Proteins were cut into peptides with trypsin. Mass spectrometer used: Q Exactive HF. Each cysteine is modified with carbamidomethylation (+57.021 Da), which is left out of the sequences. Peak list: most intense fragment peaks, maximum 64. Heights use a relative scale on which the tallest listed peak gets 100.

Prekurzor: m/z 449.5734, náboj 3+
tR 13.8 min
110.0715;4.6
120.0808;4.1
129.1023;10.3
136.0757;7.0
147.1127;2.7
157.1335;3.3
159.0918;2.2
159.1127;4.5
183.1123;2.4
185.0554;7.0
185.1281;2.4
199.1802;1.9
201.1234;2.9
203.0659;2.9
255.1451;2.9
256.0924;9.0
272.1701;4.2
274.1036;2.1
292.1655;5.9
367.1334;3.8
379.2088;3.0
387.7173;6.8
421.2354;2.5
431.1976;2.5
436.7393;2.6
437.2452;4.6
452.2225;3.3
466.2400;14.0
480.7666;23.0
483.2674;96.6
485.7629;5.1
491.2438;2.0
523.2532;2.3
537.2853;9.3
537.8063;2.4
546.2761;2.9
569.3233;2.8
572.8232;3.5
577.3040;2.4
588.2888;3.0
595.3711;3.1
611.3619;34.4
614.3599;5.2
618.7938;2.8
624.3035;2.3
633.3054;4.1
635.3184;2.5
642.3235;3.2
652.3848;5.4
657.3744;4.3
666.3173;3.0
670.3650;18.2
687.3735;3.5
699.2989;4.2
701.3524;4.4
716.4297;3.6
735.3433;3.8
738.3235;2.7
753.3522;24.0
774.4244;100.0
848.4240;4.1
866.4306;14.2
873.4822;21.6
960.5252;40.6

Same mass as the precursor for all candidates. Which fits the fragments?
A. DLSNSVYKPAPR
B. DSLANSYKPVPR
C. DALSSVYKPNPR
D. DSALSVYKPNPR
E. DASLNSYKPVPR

DSALSVYKPNPR, listed as D. Totals of matched b and y ions: 1 for A, 5 for B, 9 for C, 11 for D and 4 for E.

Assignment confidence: almost certain, 99%
Fragment ions: imm(Y) at 136.0757; internal AL-28 at 157.1335; internal LS-18 at 183.1123; b2-18 at 185.0554; internal AL at 185.1281; internal LS at 201.1234; b2 at 203.0659; y2-17 at 255.1451; b3-18 at 256.0924; y2 at 272.1701; b3 at 274.1036; internal YK at 292.1655; y6(2+) at 387.7173; y7(2+) at 437.2452; y4-17 at 466.2400; y8(2+) at 480.7666; y4 at 483.2674; y10(2+) at 572.8232; y5 at 611.3619; y6 at 774.4244; y8 at 960.5252